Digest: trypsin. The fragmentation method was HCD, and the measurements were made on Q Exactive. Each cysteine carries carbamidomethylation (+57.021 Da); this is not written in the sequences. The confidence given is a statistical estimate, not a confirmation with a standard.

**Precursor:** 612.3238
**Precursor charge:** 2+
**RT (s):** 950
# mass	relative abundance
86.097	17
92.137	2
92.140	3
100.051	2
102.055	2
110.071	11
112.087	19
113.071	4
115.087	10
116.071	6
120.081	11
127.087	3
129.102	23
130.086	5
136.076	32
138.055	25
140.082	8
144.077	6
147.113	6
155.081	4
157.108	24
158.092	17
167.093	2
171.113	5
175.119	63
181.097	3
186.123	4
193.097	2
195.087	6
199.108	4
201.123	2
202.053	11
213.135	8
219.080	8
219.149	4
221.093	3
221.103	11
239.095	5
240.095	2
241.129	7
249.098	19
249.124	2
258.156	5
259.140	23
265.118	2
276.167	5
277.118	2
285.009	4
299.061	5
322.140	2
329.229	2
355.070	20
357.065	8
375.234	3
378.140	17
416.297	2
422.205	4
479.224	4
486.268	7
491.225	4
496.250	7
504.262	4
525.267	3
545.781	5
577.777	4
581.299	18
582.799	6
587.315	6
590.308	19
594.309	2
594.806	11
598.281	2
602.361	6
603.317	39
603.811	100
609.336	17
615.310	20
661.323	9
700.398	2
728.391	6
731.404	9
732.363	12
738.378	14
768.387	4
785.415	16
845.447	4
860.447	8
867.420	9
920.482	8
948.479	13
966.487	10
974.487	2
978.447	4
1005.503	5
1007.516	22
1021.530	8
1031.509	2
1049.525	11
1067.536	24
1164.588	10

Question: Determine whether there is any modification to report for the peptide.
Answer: Negative.

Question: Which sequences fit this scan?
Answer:
1. RTVEEIGYTR 99%

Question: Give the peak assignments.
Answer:
86.097  imm. L/I
102.055  imm. E
112.087  imm. R-NH3
136.076  imm. Y
157.108  y1-H2O
158.092  y1-NH3
171.113  int IG
175.119  y1
193.097  int GY-CO
201.123  int TV
221.093  int GY
241.129  b2-NH3
258.156  b2
259.140  y2-NH3
265.118  int YT
276.167  y2
322.140  int GYT
329.229  a3
422.205  y3-NH3
479.224  y4-NH3
486.268  b4
496.250  y4
525.267  b9 2+
587.315  a5
598.281  b5-NH3
603.317  precursor-H2O 2+
603.811  precursor-NH3 2+
609.336  y5
615.310  b5
700.398  a6
728.391  b6
738.378  y6
768.387  b7-NH3
785.415  b7
867.420  y7
920.482  a8
948.479  b8
966.487  y8
1021.530  a9
1031.509  b9-H2O
1049.525  b9
1067.536  y9
Apparently also in the isolation window: AM(+15.99)FEEGEKLR (2+, m/z 613.30): b2 219.080, y3 416.297, y5 602.361, y6 731.404, y7 860.447, y8 1007.516